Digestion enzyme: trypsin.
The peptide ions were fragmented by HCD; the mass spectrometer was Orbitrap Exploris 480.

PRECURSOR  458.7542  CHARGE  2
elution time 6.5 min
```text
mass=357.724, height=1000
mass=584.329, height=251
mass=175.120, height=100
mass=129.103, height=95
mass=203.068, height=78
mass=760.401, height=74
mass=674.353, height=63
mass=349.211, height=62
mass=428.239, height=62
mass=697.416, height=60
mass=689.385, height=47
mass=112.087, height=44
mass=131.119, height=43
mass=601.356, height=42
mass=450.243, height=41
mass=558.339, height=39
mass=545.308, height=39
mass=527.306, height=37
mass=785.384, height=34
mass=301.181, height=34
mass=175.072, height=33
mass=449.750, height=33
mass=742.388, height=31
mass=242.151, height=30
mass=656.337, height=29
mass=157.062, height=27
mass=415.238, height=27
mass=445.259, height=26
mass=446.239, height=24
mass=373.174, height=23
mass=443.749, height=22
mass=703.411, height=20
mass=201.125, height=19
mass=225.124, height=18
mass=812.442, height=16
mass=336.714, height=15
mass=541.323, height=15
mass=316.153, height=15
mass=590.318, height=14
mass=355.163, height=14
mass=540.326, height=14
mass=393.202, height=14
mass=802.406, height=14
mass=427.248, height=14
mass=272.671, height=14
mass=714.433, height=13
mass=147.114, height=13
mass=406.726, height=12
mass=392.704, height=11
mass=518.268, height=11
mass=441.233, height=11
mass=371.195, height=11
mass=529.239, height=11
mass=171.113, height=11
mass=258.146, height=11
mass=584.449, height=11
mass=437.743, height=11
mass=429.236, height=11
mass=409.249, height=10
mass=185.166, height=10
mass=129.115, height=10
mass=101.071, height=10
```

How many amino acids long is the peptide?
8 amino acid residues.

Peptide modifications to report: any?
No reportable modification.

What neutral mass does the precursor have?
Multiplying (m/z − 1.00728) by 2 gives a neutral mass of 915.494 Da.

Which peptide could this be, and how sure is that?
SDLGVNRR
Certainty: almost certain
Not ruled out: none in contention

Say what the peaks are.
y1 175.120
y4(2+) 272.671
y5 601.356
y5(2+) 301.181
y6(2+) 357.724
y7(2+) 415.238
b2 203.068
b3 316.153
b4 373.174
b7 742.388
y3-17 428.239
y4-17 527.306
y5-17 584.329
y6-17 697.416
y6-17(2+) 349.211
y7-17 812.442
y7-17(2+) 406.726
b4-18 355.163
a2 175.072
parent-18(2+) 449.750
parent-17(2+) 450.243
internal LG 171.113
imm. R-17 112.087
imm. R 129.115